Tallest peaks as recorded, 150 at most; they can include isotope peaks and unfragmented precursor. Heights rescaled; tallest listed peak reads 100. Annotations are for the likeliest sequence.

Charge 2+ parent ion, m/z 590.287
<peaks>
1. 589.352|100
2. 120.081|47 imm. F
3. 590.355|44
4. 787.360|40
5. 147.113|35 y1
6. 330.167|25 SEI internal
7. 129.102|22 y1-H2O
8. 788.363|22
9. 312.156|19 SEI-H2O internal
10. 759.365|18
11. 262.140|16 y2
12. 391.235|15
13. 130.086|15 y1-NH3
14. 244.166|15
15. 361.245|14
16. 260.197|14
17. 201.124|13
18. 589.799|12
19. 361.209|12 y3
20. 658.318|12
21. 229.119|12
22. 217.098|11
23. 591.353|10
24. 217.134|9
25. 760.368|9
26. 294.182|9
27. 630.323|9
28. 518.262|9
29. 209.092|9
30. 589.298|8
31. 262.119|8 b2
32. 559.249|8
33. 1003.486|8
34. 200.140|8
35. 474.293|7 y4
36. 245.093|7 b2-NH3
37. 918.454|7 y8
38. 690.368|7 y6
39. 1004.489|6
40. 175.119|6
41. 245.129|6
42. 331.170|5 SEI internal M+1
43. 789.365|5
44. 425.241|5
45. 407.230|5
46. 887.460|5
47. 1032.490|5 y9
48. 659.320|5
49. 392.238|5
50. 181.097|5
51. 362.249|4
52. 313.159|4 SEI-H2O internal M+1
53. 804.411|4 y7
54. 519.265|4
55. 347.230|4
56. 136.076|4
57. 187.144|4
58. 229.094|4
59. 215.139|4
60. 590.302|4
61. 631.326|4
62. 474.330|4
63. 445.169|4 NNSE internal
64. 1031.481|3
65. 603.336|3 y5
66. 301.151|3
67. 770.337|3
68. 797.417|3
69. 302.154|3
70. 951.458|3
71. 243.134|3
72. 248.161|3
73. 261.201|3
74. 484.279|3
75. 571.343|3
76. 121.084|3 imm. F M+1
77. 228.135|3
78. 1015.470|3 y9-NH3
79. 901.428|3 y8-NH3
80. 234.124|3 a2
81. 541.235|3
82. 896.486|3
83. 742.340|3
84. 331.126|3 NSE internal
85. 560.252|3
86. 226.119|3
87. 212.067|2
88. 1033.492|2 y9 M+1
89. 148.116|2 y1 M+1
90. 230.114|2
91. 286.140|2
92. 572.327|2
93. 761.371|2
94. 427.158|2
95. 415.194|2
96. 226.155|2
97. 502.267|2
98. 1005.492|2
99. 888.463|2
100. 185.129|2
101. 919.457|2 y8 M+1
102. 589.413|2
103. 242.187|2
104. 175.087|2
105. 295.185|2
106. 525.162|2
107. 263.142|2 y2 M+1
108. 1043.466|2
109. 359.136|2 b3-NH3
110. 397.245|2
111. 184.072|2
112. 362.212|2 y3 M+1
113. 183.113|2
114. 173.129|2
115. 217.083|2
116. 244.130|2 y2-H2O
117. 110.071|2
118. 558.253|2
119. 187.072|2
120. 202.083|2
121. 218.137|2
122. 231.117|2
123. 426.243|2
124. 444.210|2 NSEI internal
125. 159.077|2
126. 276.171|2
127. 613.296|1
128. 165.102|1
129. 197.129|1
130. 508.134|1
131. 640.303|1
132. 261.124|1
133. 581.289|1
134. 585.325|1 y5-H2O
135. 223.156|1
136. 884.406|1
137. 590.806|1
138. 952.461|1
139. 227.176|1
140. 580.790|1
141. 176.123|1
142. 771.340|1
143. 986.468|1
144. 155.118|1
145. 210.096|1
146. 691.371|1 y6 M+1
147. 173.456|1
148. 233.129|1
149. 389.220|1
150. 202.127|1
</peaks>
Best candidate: FNNNSEIVDK 99%
Calculated mass: 1178.5568 Da
Protein: DUF1963 domain-containing protein (HMPREF0397_0534, D5RBE9)
Measured neutral mass: 1178.559 Da

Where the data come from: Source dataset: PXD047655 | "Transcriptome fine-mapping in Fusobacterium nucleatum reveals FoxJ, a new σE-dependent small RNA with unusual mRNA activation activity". Origin (species): Fusobacterium nucleatum subsp. nucleatum ATCC 23726. The study maps transcript 5' and 3' ends in Fusobacterium nucleatum and characterises FoxJ, a sigma E-dependent small RNA. Proteomics compared cells overexpressing FoxJ from a plasmid with empty-plasmid controls, by analysis of an excised SDS gel band and by label-free total proteome analysis. Experimental condition: strain: ATCC 23726; material: cells; genome: NZ_CP028109.1. Protein digestion was performed with trypsin. Mass spectrometer Orbitrap Fusion, fragmentation HCD.